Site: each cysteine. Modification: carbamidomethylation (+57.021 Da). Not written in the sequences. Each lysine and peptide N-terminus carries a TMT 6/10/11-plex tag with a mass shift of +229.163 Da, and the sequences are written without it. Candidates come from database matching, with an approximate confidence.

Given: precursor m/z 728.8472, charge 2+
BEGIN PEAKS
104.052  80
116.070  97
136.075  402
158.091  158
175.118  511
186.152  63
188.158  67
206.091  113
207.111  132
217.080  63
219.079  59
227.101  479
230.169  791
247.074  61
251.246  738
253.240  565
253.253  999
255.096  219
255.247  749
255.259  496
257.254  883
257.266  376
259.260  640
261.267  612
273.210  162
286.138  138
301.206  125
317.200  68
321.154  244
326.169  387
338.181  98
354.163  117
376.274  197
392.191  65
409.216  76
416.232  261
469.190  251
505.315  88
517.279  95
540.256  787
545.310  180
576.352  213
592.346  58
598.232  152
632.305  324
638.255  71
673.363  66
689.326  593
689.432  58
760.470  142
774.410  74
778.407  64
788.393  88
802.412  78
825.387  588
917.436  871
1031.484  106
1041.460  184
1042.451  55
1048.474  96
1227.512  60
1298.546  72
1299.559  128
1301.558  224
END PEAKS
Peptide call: ADTDGIDMAYR [high]
Mods: only the fixed ones; Chemical formula: C58[13C]4H98N15[15N]O22S; Calculated mass: 1455.6867 Da; Share of listed intensity explained: 40%; Backbone bonds with an ion: 10 of 10; Precursor neutral mass: 1455.680 Da; Residues whose order the peaks leave open: none
Peak labels:
* 917.436 = b7
* 230.169 = intact tag
* 540.256 = y4
* 689.326 = b5
* 825.387 = y7
* 175.118 = y1
* 136.075 = Y immonium
* 632.305 = b4
* 416.232 = b2
* 321.154 = y2-NH3
* 1041.460 = y9
* 273.210 = a1
* 158.091 = y1-NH3
* 286.138 = DGI internal
* 301.206 = b1
* 338.181 = y2
* 1048.474 = b8
* 517.279 = b3
* 104.052 = M immonium
* 802.412 = b6
* 409.216 = y3
* 774.410 = a6
* 638.255 = y5-NH3
* 392.191 = y3-NH3

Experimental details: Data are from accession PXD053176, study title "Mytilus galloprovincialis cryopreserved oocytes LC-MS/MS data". The sample was prepared from Mytilus galloprovincialis. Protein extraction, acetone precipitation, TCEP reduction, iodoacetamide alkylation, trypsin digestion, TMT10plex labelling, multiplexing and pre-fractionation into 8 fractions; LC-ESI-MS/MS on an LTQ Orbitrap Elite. The sample: material: oocytes; multiplexed conditions: seawater control, DMSO 1.5 M, ethylene glycol 1.5 M, each cryoprotectant with flash freezing or monitored slow freezing; fraction: 1. Digest: trypsin. Acquired on LTQ Orbitrap Elite.